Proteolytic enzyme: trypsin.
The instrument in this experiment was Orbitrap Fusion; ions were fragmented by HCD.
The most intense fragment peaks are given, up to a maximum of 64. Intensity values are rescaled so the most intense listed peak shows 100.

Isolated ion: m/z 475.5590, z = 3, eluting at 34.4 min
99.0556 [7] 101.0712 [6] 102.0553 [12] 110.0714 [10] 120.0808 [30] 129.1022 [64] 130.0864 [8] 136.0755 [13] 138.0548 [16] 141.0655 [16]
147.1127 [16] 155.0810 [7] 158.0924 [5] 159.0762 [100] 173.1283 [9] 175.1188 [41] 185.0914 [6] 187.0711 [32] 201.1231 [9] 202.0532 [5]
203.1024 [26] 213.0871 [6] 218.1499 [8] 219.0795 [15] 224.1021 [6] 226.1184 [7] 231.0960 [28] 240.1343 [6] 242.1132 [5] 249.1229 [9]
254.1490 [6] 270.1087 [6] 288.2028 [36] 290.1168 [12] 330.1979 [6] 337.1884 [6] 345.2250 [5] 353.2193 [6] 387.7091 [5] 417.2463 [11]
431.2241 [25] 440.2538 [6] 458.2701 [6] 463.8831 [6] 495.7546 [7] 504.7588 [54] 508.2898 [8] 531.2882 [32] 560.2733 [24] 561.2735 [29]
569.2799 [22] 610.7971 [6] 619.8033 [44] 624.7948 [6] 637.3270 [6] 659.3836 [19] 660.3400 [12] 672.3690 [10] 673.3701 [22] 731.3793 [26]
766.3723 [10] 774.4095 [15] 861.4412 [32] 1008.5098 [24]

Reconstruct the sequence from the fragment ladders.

The precursor is at m/z 475.5590, its charge is 3+, and its neutral mass is 1423.655 Da.

y series, read from the C-terminus, beginning at water plus a proton (19.018):
y1 175.1188: +156.1010 = R
y2 288.2028: +113.0840 = L/I
y3 417.2463: +129.0435 = E
y4 531.2882: +114.0419 = N
y5 659.3836: +128.0954 = K
y6 774.4095: +115.0259 = D
y7 861.4412: +87.0317 = S
y8 1008.5098: +147.0686 = F
Going from the last y ion to the whole peptide (MH+): 416.15 = a gap that this step does not resolve

Putting the steps together: <416.15>FSDKNELR. This is not a full sequence. Leu and Ile weigh the same, so both are written L.

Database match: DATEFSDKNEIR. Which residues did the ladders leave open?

416.15 Da is DATE, whose residues add up to 416.154.
Whole peptide: calculated 1423.658 Da, measured 1423.655.

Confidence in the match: 0.99
Peaks accounted for: imm E at 102.0553, imm F at 120.0808, y1-NH3 at 158.0924, a2 at 159.0762, y1 at 175.1188, b2 at 187.0711, int TE-CO at 203.1024, int TE-H2O at 213.0871, int TE at 231.0960, b3-H2O at 270.1087, y2 at 288.2028, y5 2+ at 330.1979, y6 2+ at 387.7091, y3 at 417.2463, y7 2+ at 431.2241, y8-H2O 2+ at 495.7546, y8 2+ at 504.7588, y4 at 531.2882, y9-H2O 2+ at 560.2733, y9 2+ at 569.2799, y10-H2O 2+ at 610.7971, y10 2+ at 619.8033, y5 at 659.3836, y6 at 774.4095, y7 at 861.4412, y8 at 1008.5098